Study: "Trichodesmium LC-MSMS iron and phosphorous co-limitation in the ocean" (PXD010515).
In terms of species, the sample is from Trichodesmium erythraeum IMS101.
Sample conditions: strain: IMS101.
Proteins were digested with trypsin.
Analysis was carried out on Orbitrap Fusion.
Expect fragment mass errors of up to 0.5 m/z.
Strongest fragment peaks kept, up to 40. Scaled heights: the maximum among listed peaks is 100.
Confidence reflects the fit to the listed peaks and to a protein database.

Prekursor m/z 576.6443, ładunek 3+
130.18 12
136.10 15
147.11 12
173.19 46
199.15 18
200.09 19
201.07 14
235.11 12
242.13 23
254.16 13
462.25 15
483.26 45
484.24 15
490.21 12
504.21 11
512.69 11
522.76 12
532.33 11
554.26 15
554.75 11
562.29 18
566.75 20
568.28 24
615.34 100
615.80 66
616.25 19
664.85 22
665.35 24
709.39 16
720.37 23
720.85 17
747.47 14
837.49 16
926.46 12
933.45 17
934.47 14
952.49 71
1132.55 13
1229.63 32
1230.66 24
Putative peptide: GTIQVPAQADKETLEK (strong)
Modifications: none | Theoretical neutral mass: 1726.9101 Da | Precursor mass error: +0.5 ppm | Matched intensity: 35% | Bonds covered: 7 of 15 | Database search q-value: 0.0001 | Protein: Leucine--tRNA ligase (leuS, Q114V5) | Location: 881-896 | Species: Trichodesmium erythraeum
Annotated peaks:
130.18,y1-NH3
147.11,y1
254.16,b3-H2O
490.21,y4
566.75,y10^2
568.28,a6
615.34,y11^2
665.35,y12^2
747.47,y6
933.45,y8
1132.55,y10
1229.63,y11
1230.66,y11 M+1